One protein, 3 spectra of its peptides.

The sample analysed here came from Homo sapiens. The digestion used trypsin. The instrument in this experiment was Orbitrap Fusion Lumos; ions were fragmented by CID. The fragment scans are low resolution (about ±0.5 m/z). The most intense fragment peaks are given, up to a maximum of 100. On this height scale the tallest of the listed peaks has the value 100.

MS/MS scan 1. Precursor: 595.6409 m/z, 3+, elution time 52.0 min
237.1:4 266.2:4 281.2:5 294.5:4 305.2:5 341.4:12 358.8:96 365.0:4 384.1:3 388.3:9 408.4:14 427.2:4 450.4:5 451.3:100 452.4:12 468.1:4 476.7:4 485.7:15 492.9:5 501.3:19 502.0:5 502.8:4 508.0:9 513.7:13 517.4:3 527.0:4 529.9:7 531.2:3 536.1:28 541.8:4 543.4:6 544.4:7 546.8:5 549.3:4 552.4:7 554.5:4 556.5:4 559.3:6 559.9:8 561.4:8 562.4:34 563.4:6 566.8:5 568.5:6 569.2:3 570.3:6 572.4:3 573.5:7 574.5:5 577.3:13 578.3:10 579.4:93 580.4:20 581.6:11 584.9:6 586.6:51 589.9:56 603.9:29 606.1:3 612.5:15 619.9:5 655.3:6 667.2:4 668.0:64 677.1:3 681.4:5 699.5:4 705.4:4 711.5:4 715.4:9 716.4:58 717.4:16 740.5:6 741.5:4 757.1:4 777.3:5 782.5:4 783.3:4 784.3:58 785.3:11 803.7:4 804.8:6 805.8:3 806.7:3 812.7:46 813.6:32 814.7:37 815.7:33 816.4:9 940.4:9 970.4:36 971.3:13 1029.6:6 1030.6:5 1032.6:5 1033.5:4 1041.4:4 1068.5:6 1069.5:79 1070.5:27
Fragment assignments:
358.8	y3++
408.4	y4++
451.3	y1
452.4	y1 13C
485.7	b5++
501.3	y5++
561.4	y2-H2O
562.4	y2-NH3
563.4	y2-NH3 13C
579.4	y2
580.4	y2 13C
589.9	parent-H2O+++
603.9	b7++
655.3	b3
668.0	b8++
716.4	y3
717.4	y3 13C
784.3	b4
785.3	b4 13C
970.4	b5
971.3	b5 13C
1069.5	b6
1070.5	b6 13C
Ranked matches:
#1 [TMTpro]-C[Methylthio]NSEWVHQK[TMTpro]	0.99

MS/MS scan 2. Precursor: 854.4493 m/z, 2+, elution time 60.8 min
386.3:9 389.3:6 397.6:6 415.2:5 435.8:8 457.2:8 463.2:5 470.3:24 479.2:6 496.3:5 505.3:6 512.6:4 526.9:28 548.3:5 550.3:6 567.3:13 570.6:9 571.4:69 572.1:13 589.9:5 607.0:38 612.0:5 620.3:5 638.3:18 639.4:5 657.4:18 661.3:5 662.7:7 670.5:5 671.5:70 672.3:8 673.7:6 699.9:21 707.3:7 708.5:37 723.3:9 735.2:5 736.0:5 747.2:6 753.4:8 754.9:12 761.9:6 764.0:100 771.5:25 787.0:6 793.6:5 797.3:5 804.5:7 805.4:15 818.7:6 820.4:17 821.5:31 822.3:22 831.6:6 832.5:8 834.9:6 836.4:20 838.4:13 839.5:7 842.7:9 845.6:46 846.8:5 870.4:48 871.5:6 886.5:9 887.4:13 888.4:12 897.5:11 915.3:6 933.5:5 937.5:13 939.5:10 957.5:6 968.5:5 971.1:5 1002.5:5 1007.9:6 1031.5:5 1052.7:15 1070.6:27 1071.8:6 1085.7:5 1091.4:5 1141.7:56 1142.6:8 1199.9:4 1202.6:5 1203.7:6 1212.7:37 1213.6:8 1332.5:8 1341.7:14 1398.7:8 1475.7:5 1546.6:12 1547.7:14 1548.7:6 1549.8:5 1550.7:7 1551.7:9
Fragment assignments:
479.2	y4-NH3
496.3	y4
550.3	y5-NH3
567.3	y5
571.4	b2 or b8++
607.0	b9++
620.3	y6-H2O
638.3	y6
639.4	y6 13C
671.5	b10++
699.9	b11++
753.4	b4-H2O
764.0	b12++
771.5	b4
820.4	y8-H2O
838.4	y8
839.5	y8 13C
845.6	parent-H2O++
870.4	b5
871.5	b5 13C
937.5	y9
939.5	b6-H2O
957.5	b6
1052.7	b7-H2O
1070.6	b7
1071.8	b7 13C
1141.7	b8
1142.6	b8 13C
1212.7	b9
1213.6	b9 13C
1341.7	b10
1398.7	b11
Ranked matches:
#1 [TMTpro]-HETVVSLAAEGQY	0.99

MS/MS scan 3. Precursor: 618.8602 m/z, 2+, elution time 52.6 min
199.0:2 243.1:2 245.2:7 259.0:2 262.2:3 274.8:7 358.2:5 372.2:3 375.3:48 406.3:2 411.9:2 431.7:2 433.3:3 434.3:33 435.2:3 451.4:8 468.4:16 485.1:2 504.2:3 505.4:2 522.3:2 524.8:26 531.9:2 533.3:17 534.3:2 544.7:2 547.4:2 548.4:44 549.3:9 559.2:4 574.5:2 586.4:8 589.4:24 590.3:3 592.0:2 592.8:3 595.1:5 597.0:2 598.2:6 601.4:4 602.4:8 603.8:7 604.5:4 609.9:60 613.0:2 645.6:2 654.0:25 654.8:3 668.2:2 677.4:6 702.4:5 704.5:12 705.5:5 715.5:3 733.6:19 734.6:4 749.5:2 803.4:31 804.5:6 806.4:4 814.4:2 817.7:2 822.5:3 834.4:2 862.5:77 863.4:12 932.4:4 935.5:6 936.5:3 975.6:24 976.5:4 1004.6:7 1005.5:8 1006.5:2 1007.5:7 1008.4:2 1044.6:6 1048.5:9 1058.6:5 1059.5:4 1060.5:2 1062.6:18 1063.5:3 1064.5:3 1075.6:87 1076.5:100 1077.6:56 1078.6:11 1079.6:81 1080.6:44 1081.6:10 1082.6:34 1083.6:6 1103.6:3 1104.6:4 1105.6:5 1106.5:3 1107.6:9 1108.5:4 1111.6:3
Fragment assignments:
245.2	y2-NH3
262.2	y2
358.2	y3-NH3
375.3	y3
406.3	a1
434.3	b1
435.2	b1 13C
533.3	b2
534.3	b2 13C
602.4	b3-H2O
609.9	parent-H2O++
704.5	y6
715.5	b4-H2O
733.6	b4
734.6	b4 13C
803.4	y7
804.5	y7 13C
862.5	b5
863.4	b5 13C
975.6	b6
976.5	b6 13C
1044.6	b7-H2O
1062.6	b7
1063.5	b7 13C
Ranked matches:
#1 [TMTpro]-EVSIEISR	0.98

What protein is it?
Netrin receptor UNC5C (UNC5C, O95185).

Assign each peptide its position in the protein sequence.
CNSEWVHQK (95-103), EVSIEISR (121-128), HETVVSLAAEGQY (919-931).

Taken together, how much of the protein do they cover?
30 out of 931 residues (3%).